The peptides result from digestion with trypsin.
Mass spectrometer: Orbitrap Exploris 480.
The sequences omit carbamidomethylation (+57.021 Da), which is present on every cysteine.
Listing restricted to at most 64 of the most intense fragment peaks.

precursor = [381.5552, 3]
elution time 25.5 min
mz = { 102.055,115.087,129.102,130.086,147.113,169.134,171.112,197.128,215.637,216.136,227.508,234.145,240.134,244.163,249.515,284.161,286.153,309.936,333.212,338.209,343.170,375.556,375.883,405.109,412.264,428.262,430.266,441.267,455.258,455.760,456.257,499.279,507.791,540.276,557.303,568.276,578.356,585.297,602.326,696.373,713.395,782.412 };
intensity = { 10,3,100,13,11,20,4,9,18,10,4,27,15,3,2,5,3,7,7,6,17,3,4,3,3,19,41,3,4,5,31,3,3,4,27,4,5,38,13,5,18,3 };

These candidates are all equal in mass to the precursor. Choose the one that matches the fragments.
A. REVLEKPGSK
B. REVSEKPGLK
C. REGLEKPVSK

Answer: C

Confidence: 99%
Identified fragments:
102.055	imm(E)
129.102	y1-H2O
130.086	y1-NH3
147.113	y1
169.134	int. PV-CO
171.112	int. GL
197.128	int. PV
215.637	y4++
216.136	y2-H2O
234.145	y2
284.161	int. PVS
286.153	b2
333.212	y3
343.170	b3
375.556	p-H2O+++
375.883	p-NH3+++
428.262	a4
430.266	y4
455.258	b8++
456.257	b4
557.303	a5
568.276	b5-NH3
585.297	b5
696.373	b6-NH3
713.395	b6